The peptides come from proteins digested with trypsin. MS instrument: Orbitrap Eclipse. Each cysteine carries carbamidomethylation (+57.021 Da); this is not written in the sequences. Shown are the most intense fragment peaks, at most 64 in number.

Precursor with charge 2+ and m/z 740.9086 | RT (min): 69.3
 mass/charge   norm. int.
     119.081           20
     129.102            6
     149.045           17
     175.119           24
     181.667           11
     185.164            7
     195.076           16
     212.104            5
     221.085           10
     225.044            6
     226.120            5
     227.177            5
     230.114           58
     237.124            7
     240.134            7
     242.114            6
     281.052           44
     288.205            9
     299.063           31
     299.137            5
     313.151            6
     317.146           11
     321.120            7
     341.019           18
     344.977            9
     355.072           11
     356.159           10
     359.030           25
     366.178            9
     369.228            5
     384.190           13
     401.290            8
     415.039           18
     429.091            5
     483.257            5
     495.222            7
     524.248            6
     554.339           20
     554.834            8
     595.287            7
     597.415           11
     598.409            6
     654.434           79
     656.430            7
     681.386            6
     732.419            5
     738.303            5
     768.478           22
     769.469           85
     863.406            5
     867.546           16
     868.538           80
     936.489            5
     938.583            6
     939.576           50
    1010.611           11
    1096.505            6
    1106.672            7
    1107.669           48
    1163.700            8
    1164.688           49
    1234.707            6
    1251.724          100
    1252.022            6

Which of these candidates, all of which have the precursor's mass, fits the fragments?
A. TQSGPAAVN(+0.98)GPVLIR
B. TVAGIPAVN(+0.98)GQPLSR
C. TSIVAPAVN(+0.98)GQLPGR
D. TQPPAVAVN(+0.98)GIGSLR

Which one? A, TQSGPAAVN(+0.98)GPVLIR.

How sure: confident
Peak labels:
1251.724,y13
769.469,y7
868.538,y8
654.434,y6
230.114,b2
939.576,y9
1164.688,y12
1107.669,y11
175.119,y1
554.339,y11(2+)
597.415,y5
1010.611,y10
317.146,b3
356.159,b4-18
288.205,y2
401.290,y3
595.287,b7-18
524.248,b6-18
681.386,y14-18(2+)
1234.707,y13-17
299.137,b3-18
732.419,parent-17(2+)
227.177,internal LI
226.120,internal GPA
212.104,b2-18